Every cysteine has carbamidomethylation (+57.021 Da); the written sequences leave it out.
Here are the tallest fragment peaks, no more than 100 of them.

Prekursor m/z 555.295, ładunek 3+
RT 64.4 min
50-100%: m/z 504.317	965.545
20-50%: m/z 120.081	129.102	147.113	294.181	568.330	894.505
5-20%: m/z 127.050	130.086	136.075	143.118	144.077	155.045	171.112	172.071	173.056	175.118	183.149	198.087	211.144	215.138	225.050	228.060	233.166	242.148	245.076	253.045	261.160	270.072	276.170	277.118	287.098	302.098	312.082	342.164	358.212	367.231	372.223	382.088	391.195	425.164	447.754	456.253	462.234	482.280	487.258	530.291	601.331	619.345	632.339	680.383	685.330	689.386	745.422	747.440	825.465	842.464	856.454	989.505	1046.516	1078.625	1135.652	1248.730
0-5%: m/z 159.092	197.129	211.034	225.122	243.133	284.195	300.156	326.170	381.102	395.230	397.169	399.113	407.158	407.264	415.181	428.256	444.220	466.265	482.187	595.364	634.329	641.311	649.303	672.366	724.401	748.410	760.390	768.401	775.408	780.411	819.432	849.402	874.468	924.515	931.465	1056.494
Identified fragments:
147.113  y1 +K
294.181  y2 +F
407.264  y3 +I
504.317  y4 +P
619.345  y5 +D
747.440  y6 +K
894.505  y7 +F
447.754  y7^2
965.545  y8 +A
1078.625  y9 +I
1135.652  y10 +G
568.330  y10^2
1248.730  y11 +L
689.386  y12^2 +E
775.408  y14^2 +GD
172.071  b2 +NG
287.098  b3 +D
129.102  y1-H2O
130.086  y1-NH3
276.170  y2-H2O
601.331  y5-H2O
680.383  y12-H2O^2
155.045  b2-NH3
270.072  b3-NH3
399.113  b4-NH3
144.077  a2
143.118  LG-CO internal
171.112  LG internal
173.056  GD internal
183.149  PI-CO internal
211.144  PI internal
215.138  EL-CO internal
225.122  EL-H2O internal
233.166  IF-CO internal
242.148  GIA internal
243.133  EL internal
245.076  DE internal
261.160  IF internal
284.195  LGI internal
300.156  ELG internal
302.098  GDE internal
326.170  DPI internal
358.212  PIF internal
391.195  FKD internal
415.181  GDEL internal
462.234  AFKD internal
120.081  Imm-F
Proposed peptide: NGDELGIAFKDPIFK
Estimated probability: 0.99
Formula: C77H118N18O23
Calculated mass: 1662.8617 Da
Intensity explained: 67%
Cleavages seen: 14 of 14
Taxon: Sordaria macrospora
Precursor neutral mass: 1662.863 Da

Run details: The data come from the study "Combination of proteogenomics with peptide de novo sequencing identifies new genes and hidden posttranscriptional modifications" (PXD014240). Taxonomy: Sordaria macrospora. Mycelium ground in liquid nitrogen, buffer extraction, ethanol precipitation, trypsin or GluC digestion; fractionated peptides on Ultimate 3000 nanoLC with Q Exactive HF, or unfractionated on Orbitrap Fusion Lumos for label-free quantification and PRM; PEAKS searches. Experimental condition: strain: R19027 (wild type); genotype: wild type; genome: PRJNA391581; material: mycelium; time: 7 days; medium: BMM liquid medium; method: trypsin digestion, pH 8. Digested with trypsin.